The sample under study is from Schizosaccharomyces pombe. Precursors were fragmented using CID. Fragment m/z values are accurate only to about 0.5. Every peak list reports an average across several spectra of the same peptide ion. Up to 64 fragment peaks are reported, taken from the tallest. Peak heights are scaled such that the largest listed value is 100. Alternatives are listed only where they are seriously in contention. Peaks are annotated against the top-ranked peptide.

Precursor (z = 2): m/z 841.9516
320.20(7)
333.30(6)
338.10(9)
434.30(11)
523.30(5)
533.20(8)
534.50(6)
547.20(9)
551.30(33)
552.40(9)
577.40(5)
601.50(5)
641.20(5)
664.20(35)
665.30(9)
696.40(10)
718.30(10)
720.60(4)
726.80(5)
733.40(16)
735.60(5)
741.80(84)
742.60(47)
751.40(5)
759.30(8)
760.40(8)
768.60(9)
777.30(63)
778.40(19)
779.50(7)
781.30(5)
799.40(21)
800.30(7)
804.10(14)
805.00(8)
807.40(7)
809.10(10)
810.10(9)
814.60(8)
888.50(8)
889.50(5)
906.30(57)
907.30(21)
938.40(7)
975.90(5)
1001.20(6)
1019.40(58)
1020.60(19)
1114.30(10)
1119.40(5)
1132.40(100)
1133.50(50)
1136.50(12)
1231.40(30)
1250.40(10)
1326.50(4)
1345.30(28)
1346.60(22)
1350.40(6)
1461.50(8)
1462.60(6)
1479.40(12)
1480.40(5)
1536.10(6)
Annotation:
547.20  y_5
906.30  y_8 +ETE
1019.40  y_9 +L
1132.40  y_10 +L
1231.40  y_11 +V
741.80  y_13 2+ +HN
338.10  b_3 +SLH
551.30  b_5 +NV
664.20  b_6 +L
1136.50  b_10
1350.40  b_12 +IT
1479.40  b_13 +E
1114.30  y_10-H2O
320.20  b_3-H2O
533.20  b_5-H2O
1119.40  b_10-NH3
1461.50  b_13-H2O
523.30  a_5
434.30  y_4 or b_4-H2O
759.30  b_7-H2O or y_7-H2O
777.30  y_7 or b_7
552.40  b_5 13C
665.30  b_6 13C
907.30  y_8 13C
1020.60  y_9 13C
1133.50  y_10 13C
1480.40  b_13 13C
Peptide: SLHNVLLETEITEGK, 99%
Modified residues: none; Elemental formula: C73H123N19O26; Calculated mass: 1681.8887 Da; Explained intensity: 65%; Taxon: Schizosaccharomyces pombe